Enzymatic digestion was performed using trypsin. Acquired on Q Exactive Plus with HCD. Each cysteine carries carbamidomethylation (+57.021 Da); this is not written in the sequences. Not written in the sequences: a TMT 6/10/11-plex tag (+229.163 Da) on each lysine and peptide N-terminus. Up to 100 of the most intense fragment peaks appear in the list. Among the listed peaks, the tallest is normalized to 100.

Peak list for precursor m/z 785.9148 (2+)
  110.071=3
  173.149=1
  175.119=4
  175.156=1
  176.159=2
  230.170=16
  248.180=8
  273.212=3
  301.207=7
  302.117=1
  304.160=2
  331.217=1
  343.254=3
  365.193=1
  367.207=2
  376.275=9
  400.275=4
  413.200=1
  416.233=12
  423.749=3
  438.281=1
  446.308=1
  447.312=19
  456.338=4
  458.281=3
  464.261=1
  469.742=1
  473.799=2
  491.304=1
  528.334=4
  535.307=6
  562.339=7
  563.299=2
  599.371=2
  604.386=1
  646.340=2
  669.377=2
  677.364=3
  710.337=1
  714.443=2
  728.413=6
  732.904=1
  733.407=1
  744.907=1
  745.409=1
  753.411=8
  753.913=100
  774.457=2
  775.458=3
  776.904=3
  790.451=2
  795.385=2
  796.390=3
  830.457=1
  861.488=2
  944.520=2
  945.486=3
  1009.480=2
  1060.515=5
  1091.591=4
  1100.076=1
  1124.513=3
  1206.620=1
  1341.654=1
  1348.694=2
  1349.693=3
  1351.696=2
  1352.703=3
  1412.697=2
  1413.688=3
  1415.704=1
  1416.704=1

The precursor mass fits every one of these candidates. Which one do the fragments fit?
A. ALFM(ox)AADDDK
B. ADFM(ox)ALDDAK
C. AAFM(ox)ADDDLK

B, peptide ADFM(ox)ALDDAK. In terms of matched b and y ions, the counts are 3 for A, 12 for B and 3 for C.

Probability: 99%
Labelled peaks:
m/z 376.275: y1+
m/z 447.312: y2+
m/z 562.339: y3+
m/z 677.364: y4+
m/z 790.451: y5+
m/z 861.488: y6+
m/z 301.207: b1+
m/z 416.233: b2+
m/z 563.299: b3+
m/z 710.337: b4+
m/z 1009.480: b7+
m/z 1124.513: b8+
m/z 944.520: y7-CH4SO+
m/z 1091.591: y8-CH4SO+
m/z 1206.620: y9-CH4SO+
m/z 646.340: b4-CH4SO+
m/z 830.457: b6-CH4SO+
m/z 945.486: b7-CH4SO+
m/z 1060.515: b8-CH4SO+
m/z 273.212: a1+
m/z 535.307: a3+
m/z 753.913: prec-CH4SO++
m/z 776.904: prec-H2O++
m/z 230.170: cleaved tag